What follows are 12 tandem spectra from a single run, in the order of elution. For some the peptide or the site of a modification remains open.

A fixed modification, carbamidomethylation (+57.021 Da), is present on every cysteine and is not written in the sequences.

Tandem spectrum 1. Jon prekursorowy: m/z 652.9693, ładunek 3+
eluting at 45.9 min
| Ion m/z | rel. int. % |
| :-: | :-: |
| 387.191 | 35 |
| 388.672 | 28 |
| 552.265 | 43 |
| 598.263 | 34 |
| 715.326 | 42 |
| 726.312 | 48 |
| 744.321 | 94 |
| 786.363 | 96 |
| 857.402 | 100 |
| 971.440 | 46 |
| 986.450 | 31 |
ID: EASRGDQLENAAYFEEK (prob. 90%)
Matched intensity: 95%
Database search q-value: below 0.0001
Species: Streptococcus mutans
Residues whose order the peaks leave open: E1-Q7, N10-A11, F14-K17
Peak assignments: y3-H2O 387.191; y4 552.265; b6-H2O 598.263; y5 715.326; b7-H2O 726.312; b7 744.321; y6 786.363; b8 857.402; y8 971.440; b9 986.450

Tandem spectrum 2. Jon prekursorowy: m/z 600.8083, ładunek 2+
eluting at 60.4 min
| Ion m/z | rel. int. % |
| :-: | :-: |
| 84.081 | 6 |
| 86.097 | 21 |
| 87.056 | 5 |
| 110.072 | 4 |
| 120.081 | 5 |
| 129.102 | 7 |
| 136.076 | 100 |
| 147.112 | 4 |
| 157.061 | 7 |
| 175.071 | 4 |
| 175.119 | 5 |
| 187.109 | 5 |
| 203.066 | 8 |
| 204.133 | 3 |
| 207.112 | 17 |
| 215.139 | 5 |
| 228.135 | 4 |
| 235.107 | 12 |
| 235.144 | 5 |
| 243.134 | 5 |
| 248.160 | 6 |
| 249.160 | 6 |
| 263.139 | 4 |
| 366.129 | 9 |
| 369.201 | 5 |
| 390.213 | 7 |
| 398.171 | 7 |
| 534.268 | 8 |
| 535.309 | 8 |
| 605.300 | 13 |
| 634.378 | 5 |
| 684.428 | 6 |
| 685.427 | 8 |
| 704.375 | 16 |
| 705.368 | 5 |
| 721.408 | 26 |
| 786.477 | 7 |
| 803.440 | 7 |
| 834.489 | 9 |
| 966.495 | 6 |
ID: AYYVVAGSWGK (prob. 99%)
Matched intensity: 58%
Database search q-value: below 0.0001
Species: Streptococcus mutans
Residues whose order the peaks leave open: A1-Y2, G7-S8
Peak assignments: imm(K-NH3) 84.081; y1-H2O 129.102; imm(Y) 136.076; y1 147.112; y2-NH3 187.109; y2 204.133; a2 207.112; int(VAG) 228.135; b2 235.107; int(YV-CO) 235.144; int(YV) 263.139; y3 390.213; b3 398.171; y5 534.268; y6 605.300; y7 704.375; y8 803.440; y9 966.495

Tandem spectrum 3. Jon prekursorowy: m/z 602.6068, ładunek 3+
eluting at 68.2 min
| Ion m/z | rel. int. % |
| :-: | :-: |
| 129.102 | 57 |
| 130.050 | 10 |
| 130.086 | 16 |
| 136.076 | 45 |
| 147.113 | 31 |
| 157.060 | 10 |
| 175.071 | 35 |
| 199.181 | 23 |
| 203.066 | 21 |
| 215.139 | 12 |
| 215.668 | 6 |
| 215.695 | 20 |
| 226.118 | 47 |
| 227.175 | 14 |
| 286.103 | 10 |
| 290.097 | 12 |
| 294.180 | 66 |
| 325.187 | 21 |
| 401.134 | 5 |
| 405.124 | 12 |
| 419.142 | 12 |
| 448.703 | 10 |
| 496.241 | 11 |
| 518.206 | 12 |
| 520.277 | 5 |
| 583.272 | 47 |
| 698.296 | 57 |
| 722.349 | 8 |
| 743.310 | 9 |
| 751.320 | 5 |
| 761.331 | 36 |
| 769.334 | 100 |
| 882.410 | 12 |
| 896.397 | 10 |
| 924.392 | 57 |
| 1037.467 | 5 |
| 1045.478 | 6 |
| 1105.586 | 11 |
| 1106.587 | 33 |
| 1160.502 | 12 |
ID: DSTDVKDYIADSSDFK (prob. 99%)
Matched intensity: 76%
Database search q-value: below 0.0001
Species: Streptococcus mutans
Residues whose order the peaks leave open: D1-S2, T3-D4, S13-D14
Peak assignments: y1-H2O 129.102; y1-NH3 130.086; imm(Y) 136.076; y1 147.113; a2 175.071; b2 203.066; b3-H2O 286.103; int(DSS) 290.097; y2 294.180; b4-H2O 401.134; int(DSSD) 405.124; b4 419.142; y4 496.241; b5 518.206; int(KDYI) 520.277; y5 583.272; y6 698.296; b7-H2O 743.310; y7-H2O 751.320; b7 761.331; y7 769.334; y8 882.410; a8 896.397; b8 924.392; b9 1037.467; y9 1045.478; y10 1160.502

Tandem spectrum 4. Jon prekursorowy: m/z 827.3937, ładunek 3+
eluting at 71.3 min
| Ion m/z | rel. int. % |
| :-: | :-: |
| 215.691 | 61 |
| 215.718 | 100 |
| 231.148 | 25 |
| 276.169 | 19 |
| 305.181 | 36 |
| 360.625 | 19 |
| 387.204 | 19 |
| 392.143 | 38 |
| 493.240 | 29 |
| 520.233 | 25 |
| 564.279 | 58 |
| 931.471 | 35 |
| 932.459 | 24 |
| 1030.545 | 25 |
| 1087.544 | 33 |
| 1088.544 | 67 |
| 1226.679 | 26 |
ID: KFEDFVFNDNHGVNGPVAGMSAK (prob. 90%)
Matched intensity: 50%
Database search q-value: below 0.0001
Species: Streptococcus mutans
Residues whose order the peaks leave open: K1-F2, E3-D4, F5-H11, N14-V17, G19-M20, S21-K23
Peak assignments: b2 276.169; y3 305.181; b3-H2O 387.204; int(FED) 392.143; y5 493.240; b4 520.233; y6 564.279; y10 931.471; y11 1030.545; y12 1087.544

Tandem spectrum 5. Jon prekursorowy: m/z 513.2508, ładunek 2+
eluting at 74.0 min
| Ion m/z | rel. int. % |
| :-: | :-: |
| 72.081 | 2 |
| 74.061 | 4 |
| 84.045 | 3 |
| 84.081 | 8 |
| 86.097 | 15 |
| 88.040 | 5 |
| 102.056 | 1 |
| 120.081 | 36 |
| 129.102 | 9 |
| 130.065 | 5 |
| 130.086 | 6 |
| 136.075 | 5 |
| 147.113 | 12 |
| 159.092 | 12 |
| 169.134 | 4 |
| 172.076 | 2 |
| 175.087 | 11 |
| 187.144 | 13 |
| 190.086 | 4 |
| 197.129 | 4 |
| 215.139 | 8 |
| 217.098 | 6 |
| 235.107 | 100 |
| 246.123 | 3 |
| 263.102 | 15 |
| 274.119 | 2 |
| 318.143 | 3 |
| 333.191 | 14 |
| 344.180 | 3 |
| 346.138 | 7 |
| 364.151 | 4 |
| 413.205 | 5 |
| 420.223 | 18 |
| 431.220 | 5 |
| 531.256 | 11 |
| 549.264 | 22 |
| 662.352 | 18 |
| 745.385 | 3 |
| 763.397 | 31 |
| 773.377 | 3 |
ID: DFTIESWK (prob. 99%)
Matched intensity: 88%
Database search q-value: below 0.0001
Species: Streptococcus mutans
Residues whose order the peaks leave open: D1-F2
Peak assignments: imm(T) 74.061; imm(E-H2O) 84.045; imm(K-NH3) 84.081; imm(L/I) 86.097; a1 88.040; imm(E) 102.056; imm(F) 120.081; y1-H2O 129.102; y1-NH3 130.086; y1 147.113; imm(W) 159.092; int(TI-CO) 187.144; int(TI-H2O) 197.129; int(TI) 215.139; a2 235.107; int(SW-CO) 246.123; b2 263.102; int(SW) 274.119; y2 333.191; int(TIE) 344.180; b3-H2O 346.138; b3 364.151; y3 420.223; y4-H2O 531.256; y4 549.264; y5 662.352; y6-H2O 745.385; y6 763.397

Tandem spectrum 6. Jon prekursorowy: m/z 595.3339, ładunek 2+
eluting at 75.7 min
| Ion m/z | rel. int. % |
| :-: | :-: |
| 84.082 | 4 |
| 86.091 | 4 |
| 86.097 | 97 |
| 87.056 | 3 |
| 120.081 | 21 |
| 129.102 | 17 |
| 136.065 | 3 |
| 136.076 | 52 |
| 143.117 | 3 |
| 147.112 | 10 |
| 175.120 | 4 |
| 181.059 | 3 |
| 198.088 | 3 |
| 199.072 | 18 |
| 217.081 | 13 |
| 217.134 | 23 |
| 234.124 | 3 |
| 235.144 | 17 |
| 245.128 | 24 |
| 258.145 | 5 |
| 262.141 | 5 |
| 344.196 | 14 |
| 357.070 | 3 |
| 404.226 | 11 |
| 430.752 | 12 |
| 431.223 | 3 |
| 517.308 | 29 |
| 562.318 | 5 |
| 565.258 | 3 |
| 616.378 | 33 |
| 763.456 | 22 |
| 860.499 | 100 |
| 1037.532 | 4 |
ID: ESIPFVLASAR (prob. 99%)
Matched intensity: 74%
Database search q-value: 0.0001
Species: Streptococcus mutans
Residues whose order the peaks leave open: E1-S2, A8-A10
Peak assignments: imm(L/I) 86.097; imm(F) 120.081; y1 175.120; b2-H2O 199.072; b2 217.081; int(PF-CO) 217.134; int(PF) 245.128; int(PFV) 344.196; y4 404.226; y8++ 430.752; y5 517.308; y6 616.378; y7 763.456; y8 860.499

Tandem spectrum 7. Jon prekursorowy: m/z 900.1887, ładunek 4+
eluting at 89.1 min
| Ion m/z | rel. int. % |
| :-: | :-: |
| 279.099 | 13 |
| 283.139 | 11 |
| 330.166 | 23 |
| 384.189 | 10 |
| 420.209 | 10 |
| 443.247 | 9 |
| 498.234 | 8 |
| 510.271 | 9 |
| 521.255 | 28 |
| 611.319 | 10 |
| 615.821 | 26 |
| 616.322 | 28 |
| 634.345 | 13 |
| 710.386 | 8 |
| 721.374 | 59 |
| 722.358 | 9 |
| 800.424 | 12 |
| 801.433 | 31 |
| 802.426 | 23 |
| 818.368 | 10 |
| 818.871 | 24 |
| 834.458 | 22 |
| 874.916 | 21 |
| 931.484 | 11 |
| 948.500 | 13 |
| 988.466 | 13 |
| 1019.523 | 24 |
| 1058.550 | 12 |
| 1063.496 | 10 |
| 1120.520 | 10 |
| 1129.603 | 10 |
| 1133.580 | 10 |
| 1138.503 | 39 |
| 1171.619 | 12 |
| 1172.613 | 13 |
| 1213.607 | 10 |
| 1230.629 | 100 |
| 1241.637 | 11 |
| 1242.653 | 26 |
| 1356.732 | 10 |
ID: HKNEDGNLTEPSAQNLVYDLEPNANLSLTTDGK (prob. 90%)
Matched intensity: 67%
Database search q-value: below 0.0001
Residues whose order the peaks leave open: H1-E10, P11-N15, V17-D19, L20-E21, T30-K33
Peak assignments: int(YD) 279.099; int(PNA) 283.139; int(PSAQ) 384.189; y4 420.209; int(PSAQN) 498.234; y10++ 510.271; y5 521.255; int(PSAQNL) 611.319; y12++ 615.821; y6-H2O 616.322; y6 634.345; y7 721.374; b15++ 818.368; y8 834.458; b16++ 874.916; y9-NH3 931.484; y9 948.500; y10 1019.523; b19++ 1063.496; b10-H2O 1120.520; y11 1133.580; b10 1138.503; y12-NH3 1213.607; y12 1230.629

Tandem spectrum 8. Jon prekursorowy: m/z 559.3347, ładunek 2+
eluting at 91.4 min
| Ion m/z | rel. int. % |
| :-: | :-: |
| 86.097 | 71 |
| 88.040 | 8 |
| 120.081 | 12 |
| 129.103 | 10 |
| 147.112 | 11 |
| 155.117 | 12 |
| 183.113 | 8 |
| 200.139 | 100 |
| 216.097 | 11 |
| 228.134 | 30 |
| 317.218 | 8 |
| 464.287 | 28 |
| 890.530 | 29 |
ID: NIVLVDFGLK (prob. 90%)
Matched intensity: 91%
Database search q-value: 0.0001
Species: Streptococcus mutans
Residues whose order the peaks leave open: N1-I2, V3-D6, G8-L9
Peak assignments: imm(L/I) 86.097; imm(D) 88.040; imm(F) 120.081; y1-H2O 129.103; y1 147.112; a2 200.139; b2 228.134; y3 317.218; y4 464.287; y8 890.530

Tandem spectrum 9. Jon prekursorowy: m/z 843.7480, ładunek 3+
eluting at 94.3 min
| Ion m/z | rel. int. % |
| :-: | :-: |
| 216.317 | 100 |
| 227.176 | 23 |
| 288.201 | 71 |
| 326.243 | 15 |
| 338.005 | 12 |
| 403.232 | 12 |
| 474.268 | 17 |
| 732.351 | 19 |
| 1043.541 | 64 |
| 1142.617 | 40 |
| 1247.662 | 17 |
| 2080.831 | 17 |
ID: NGQGADAM(ox)LESPSLVAEQQLADLR (prob. 60%)
Peak assignments: y2 288.201; y3 403.232; y4 474.268; y9 1043.541; y10 1142.617

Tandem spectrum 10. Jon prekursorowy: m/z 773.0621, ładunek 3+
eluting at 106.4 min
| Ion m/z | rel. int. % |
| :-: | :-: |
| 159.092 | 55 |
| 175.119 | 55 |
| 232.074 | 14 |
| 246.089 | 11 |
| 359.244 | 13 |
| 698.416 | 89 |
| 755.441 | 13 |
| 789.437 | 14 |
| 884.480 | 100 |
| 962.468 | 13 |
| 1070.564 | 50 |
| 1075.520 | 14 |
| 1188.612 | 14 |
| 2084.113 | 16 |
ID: VDVFAKDEETLWGEPAEILR (prob. 60%)
Peak assignments: imm(W) 159.092; y1 175.119; y6 698.416; y8 884.480; y9 1070.564

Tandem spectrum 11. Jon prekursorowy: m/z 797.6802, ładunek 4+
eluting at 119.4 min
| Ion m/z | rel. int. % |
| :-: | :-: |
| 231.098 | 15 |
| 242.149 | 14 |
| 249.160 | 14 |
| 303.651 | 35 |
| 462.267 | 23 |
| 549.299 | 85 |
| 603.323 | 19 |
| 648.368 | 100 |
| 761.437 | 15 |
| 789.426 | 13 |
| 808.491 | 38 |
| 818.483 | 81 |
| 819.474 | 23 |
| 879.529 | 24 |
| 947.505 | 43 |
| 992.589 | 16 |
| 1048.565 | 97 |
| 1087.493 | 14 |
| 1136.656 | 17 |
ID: IKVGEPAIAIGSPLGSDYANSVTEGIVSSLSR (prob. 90%)
Matched intensity: 78%
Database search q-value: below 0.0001
Species: Streptococcus mutans
Residues whose order the peaks leave open: I1-I8, I10-S12, P13-V22, G25-I26, S29-R32
Peak assignments: int(TE) 231.098; int(AIG) 242.149; y4 462.267; y5 549.299; y6 648.368; b8 808.491; y8 818.483; b9 879.529; y9 947.505; y10 1048.565; b12 1136.656

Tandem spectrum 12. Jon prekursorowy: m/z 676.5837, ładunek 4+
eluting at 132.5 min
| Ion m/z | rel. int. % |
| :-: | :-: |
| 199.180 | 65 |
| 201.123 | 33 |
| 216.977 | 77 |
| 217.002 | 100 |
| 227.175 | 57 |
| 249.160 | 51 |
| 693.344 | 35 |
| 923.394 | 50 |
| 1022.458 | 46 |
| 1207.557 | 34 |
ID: ILYLQEIFSEEMGKVDDSFFHR (prob. 60%)
Peak assignments: a2 199.180; b2 227.175; y5 693.344; y7 923.394; y8 1022.458

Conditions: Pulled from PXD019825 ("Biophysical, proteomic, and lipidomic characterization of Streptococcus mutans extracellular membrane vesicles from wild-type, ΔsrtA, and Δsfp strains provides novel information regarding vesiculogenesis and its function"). This one is from Streptococcus mutans serotype C. The sample: material: cytoplasmic membrane; medium: Terleckyj defined medium; genotype: sfp deletion. Digestion: trypsin. The instrument in this experiment was Q Exactive HF.